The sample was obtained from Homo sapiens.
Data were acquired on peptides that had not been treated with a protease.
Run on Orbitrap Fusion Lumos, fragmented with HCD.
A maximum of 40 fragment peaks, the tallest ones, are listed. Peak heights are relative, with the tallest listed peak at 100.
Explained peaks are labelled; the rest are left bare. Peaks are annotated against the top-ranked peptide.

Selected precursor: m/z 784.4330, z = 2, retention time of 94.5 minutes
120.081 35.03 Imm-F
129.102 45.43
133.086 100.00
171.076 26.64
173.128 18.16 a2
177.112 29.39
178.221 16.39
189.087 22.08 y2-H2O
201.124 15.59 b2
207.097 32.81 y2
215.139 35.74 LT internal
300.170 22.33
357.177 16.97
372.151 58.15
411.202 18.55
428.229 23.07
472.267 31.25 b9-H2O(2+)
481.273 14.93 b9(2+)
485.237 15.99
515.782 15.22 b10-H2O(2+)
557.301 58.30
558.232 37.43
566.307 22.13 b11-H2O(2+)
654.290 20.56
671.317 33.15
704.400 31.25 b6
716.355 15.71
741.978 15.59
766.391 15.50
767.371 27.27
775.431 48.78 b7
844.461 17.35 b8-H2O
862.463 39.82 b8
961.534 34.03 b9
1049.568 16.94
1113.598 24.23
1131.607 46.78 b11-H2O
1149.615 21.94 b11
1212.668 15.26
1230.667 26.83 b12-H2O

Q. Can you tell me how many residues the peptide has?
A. It contains 15 residues.

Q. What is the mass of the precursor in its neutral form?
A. The value is 1566.851 Da, the product of (m/z − 1.00728) and 2.

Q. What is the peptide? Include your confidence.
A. SLDKFLASVSTVLTS - 99%

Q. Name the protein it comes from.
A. Hemoglobin subunit alpha (HBA1, P69905), residues 125 to 139.

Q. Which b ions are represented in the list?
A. b2, b6, b7, b8, b9 and b11.